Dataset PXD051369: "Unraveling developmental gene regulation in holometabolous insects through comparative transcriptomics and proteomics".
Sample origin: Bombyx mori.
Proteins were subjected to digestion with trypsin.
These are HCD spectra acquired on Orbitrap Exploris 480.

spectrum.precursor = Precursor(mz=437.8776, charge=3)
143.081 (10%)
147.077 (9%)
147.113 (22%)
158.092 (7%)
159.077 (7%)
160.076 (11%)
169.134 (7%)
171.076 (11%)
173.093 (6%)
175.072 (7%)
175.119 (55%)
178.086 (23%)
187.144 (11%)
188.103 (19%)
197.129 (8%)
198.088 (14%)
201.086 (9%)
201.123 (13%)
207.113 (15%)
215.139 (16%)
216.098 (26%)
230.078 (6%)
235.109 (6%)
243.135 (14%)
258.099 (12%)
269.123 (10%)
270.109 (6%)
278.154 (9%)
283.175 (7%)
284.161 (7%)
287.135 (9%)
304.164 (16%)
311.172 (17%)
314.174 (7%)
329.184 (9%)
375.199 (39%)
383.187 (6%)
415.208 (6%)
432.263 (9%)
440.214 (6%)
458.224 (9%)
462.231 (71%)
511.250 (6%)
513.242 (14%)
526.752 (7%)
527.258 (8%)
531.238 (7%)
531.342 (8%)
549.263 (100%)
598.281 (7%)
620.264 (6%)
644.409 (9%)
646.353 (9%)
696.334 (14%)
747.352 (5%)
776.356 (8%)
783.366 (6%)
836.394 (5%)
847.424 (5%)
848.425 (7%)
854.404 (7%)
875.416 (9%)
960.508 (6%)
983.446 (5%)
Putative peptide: NTIEASFSSAER
ID confidence: 99%
Not ruled out: none found
PTMs: none
Theoretical neutral mass: 1310.6103 Da
Precursor error: +0.5 ppm
Explained intensity: 66%
Backbone bonds with an ion: 10 of 11
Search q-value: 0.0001
Stretches of unproven order: N1-T2
Identified fragments:
internal SS-CO	147.077
y1-NH3	158.092
internal AS	159.077
internal EA-CO	173.093
internal SS	175.072
y1	175.119
internal TI-CO	187.144
y3++	188.103
internal TI-H2O	197.129
b2-H2O	198.088
internal EA	201.086
internal SF-CO	207.113
internal TI	215.139
b2	216.098
internal SF	235.109
internal IE	243.135
y2-NH3	287.135
y2	304.164
b3-H2O	311.172
internal IEA	314.174
b3	329.184
y3	375.199
b4-H2O	440.214
b4	458.224
y4	462.231
b5-H2O	511.250
y5	549.263
b6-H2O	598.281
y6	696.334
y7	783.366
y8-H2O	836.394
y8	854.404
y9	983.446